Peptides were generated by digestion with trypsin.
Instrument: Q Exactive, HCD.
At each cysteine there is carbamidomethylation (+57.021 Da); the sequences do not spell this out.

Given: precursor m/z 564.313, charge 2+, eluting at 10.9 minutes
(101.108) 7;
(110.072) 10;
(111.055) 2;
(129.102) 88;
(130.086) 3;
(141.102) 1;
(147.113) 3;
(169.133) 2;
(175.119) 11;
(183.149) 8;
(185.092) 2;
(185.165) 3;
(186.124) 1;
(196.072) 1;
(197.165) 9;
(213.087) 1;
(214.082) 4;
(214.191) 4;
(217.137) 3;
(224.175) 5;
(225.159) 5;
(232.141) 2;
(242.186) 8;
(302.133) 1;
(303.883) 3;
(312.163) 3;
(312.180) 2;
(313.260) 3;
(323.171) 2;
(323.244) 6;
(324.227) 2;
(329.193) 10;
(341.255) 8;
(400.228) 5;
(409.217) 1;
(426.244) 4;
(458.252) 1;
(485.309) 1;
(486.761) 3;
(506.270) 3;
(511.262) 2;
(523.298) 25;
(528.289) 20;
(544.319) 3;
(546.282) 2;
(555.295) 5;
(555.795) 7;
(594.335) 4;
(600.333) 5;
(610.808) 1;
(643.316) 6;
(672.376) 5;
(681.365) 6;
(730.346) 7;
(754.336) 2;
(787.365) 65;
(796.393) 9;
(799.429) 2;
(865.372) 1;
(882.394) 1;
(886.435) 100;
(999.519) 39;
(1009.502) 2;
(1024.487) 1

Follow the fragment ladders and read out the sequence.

The neutral mass is 1126.611 Da for the 2+ precursor at m/z 564.313.

With water plus a proton (19.018) as the starting point, the y ladder from the C-terminus reads:
y1 175.119: +156.101 = R
y2 232.141: +57.022 = G
y3 329.193: +97.052 = P
y4 400.228: +71.035 = A
y5 528.289: +128.061 = Q
y6 643.316: +115.027 = D
y7 730.346: +87.030 = S
y8 787.365: +57.019 = G
y9 886.435: +99.070 = V
y10 999.519: +113.084 = L/I
Spacing between the final y ion and MH+: 128.10 = K

b series, N-terminal residue first, counted from a proton (1.007):
b2 242.186: +241.179 = a gap that could be K + L/I
b3 341.255: +99.069 = V
b5 485.309: +144.054 = a gap that could be G + S
b6 600.333: +115.024 = D
b8 799.429: +199.096 = a gap that could be A + Q
From the final b ion to the whole peptide (MH+ minus water): 310.18 = an unresolved gap

The matching peptide is KLVGSDQAPGR; 1126.609 Da is its calculated mass. The ladders do not distinguish L from I.

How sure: 99%
Peak assignments:
886.435  y9
787.365  y8
999.519  y10
528.289  y5
175.119  y1
329.193  y3
341.255  b3
242.186  b2
101.108  a1
730.346  y7
555.795  prec-17(2+)
323.244  b3-18
643.316  y6
224.175  b2-18
225.159  b2-17
400.228  y4
600.333  b6
214.191  a2
313.260  a3
312.163  y3-17
324.227  b3-17
799.429  b8
511.262  y5-17
232.141  y2
485.309  b5